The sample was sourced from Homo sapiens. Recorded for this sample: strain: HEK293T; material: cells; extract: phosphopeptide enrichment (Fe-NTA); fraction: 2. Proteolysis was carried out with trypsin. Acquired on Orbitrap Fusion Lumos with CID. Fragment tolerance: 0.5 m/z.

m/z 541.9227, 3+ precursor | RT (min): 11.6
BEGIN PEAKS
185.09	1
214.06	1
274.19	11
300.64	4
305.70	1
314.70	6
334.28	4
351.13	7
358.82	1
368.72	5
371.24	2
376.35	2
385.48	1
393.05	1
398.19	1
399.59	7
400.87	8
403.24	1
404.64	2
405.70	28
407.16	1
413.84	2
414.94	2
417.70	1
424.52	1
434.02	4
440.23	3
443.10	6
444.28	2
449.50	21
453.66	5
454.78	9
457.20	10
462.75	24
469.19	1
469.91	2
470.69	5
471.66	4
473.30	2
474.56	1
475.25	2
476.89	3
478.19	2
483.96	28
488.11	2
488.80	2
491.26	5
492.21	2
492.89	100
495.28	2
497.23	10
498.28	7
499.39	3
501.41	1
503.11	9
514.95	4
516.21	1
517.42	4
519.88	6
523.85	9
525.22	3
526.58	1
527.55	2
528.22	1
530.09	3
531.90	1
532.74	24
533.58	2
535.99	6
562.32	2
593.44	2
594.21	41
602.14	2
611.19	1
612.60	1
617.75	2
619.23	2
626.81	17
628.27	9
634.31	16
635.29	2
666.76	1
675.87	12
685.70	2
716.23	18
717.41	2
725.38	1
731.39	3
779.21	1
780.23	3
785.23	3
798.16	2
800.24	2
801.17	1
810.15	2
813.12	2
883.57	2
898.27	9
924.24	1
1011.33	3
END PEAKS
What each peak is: 274.19: y2 +VR, 491.26: b3 +[+229.1629]-SSS, 628.27: b4 +H, 454.78: b6++ +LS[+79.9663], 503.11: b7++ +P, 675.87: b10++ +SEE, 473.30: b3-H2O, 405.70: b6-H3PO4++, 626.81: b10-H3PO4++, 716.23: y6 or b11-H2O++, 492.21: b3 isotope
Shortlist:
  [+229.1629]-SSSHLS[+79.9663]PSEEVR | firm, 99%
Modifications: a TMT 6/10/11-plex tag on the N-terminus and phosphorylation on S6 | Elemental formula: C61[13C]4H108N18[15N]O27P | Calculated monoisotopic mass: 1622.7504 Da | Precursor mass error: -2.6 ppm | Explained intensity: 20% | Bonds covered: 5 of 11 | From protein: Protein TASOR 2 (TASOR2, Q5VWN6) | Precursor neutral mass: 1622.746 Da